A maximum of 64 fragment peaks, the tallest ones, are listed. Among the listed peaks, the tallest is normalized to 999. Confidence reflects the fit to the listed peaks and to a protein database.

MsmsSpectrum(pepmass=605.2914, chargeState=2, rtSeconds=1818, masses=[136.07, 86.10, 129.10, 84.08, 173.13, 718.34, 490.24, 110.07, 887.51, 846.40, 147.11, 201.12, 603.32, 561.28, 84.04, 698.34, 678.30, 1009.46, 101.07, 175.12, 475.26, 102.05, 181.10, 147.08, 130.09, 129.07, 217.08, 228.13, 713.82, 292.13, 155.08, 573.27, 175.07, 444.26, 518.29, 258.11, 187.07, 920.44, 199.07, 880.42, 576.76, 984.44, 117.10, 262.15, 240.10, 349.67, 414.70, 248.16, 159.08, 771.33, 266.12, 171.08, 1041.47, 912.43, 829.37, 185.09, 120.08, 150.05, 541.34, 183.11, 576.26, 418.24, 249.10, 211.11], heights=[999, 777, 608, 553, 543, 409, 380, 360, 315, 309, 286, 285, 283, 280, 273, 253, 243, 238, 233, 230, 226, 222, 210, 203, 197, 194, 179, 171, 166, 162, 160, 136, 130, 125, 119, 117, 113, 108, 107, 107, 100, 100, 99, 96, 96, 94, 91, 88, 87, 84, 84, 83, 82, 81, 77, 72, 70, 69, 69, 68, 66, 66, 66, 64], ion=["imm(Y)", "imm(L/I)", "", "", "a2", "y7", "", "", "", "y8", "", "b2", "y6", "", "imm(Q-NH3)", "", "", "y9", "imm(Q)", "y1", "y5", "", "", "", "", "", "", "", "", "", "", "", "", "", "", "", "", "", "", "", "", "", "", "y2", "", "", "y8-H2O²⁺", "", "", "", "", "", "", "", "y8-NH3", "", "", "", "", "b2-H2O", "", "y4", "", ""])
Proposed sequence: SLYQDQGGVSR [0.90]
Backbone bonds with an ion: 8 of 10
Protein: Formin like 1 (FMNL1, A0A671Y8J1)
Organism: Sparus aurata
Observed mass: 1208.568 Da

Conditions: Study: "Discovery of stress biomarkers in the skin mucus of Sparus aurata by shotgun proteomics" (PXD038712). Sample from Sparus aurata. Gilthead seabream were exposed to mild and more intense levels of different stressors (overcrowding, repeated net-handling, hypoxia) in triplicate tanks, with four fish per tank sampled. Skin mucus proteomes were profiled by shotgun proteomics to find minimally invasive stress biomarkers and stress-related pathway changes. Conditions of this sample: material: skin mucus; treatment: hypoxia. The proteins had been digested by trypsin. The instrument in this experiment was Q Exactive.